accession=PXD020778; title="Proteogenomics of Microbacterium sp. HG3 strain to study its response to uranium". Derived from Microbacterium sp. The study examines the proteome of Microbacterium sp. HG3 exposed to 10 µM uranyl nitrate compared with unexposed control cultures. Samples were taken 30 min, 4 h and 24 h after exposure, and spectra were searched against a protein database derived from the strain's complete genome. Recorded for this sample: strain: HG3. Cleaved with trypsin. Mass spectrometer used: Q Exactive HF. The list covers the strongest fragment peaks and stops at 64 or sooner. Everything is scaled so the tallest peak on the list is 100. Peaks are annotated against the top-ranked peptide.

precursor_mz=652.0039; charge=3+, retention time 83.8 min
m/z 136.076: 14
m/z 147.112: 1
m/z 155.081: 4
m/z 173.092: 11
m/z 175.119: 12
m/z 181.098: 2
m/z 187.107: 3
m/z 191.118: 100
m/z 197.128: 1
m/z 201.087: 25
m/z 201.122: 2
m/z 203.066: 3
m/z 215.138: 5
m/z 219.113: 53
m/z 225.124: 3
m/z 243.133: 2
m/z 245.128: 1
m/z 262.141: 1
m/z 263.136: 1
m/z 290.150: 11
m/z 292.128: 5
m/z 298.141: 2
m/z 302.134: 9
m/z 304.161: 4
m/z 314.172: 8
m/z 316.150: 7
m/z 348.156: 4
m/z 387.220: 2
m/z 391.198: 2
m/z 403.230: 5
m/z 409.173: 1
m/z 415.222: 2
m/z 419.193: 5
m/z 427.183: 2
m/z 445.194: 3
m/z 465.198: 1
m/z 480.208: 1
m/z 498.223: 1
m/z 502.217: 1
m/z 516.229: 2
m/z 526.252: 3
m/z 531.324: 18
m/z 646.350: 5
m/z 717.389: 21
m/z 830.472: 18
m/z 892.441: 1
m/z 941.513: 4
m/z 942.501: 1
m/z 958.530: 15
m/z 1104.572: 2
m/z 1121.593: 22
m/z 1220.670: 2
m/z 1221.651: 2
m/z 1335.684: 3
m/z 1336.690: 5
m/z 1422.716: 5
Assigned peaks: 136.076 = imm(Y) | 173.092 = internal AE-CO | 175.119 = y1 | 191.118 = a2 | 201.087 = internal AE | 201.122 = internal LS | 203.066 = internal SD | 215.138 = internal EL-CO | 219.113 = b2 | 225.124 = internal EL-H2O | 243.133 = internal EL | 290.150 = b3 | 292.128 = internal YQ | 298.141 = internal LSD-H2O | 302.134 = internal SDV | 304.161 = y2 | 314.172 = internal AEL | 316.150 = internal LSD | 348.156 = internal FAE | 391.198 = a4 | 403.230 = y3 | 415.222 = internal LSDV | 419.193 = b4 | 445.194 = internal ELSD | 465.198 = internal SDVY | 531.324 = y4 | 646.350 = y5 | 717.389 = y6 | 830.472 = y7 | 941.513 = y8-NH3 | 958.530 = y8 | 1104.572 = y9-NH3 | 1121.593 = y9 | 1220.670 = y10 | 1335.684 = y11 | 1422.716 = y12
ID: AFAELSDVYQIADKVER (firm, 99%)
Mods: none
Elemental formula: C87H136N22O29
Error: +2.8 ppm
Explained intensity: 92%
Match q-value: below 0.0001
Source protein: Polyribonucleotide nucleotidyltransferase (pnp, A0AAJ5SH08)
Protein positions: 286-302
Residues whose order the peaks leave open: A1-F2